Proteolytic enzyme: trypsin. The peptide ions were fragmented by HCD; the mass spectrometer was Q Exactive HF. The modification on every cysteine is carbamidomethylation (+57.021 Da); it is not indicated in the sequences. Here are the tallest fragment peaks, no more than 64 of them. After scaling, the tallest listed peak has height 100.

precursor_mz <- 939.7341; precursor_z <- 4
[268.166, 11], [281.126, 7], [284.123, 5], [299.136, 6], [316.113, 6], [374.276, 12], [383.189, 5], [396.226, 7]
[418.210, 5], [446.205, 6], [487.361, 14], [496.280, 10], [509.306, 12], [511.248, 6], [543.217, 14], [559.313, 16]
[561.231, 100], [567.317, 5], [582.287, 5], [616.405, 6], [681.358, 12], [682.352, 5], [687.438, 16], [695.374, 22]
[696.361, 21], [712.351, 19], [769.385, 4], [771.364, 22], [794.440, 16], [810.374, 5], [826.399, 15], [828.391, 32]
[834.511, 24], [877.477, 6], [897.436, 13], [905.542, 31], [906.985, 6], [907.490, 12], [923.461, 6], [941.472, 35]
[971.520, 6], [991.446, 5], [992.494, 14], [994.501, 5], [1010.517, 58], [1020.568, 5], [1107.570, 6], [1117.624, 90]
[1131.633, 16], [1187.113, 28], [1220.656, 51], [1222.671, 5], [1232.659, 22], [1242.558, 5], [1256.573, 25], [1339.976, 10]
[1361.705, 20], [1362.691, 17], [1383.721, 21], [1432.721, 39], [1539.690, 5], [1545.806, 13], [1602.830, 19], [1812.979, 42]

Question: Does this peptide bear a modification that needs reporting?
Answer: Nope.

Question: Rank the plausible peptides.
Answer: VAGGPLGEITDPLYPGGSFDPLGLADDPEAFAELKVK (confidence 99%)

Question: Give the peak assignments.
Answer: 561.231 = internal-PGGSFD, 1010.517 = b11, 1220.656 = b13, 1812.979 = y17, 1432.721 = y13, 905.542 = y8, 1187.113 = y23++, 834.511 = y7, 1383.721 = b14, 1361.705 = y12, 1602.830 = y15, 687.438 = y6, 794.440 = b9, 1131.633 = y10, 487.361 = y4, 992.494 = b11-H2O, 1545.806 = y14, 681.358 = b8, 374.276 = y3, 907.490 = y17++ 13C, 268.166 = internal-GPL, 906.985 = y17++, 616.405 = y5, 299.136 = internal-PGGS, 1107.570 = b12, 446.205 = internal-PGGSF, 877.477 = b10-H2O, 567.317 = internal-PLGLAD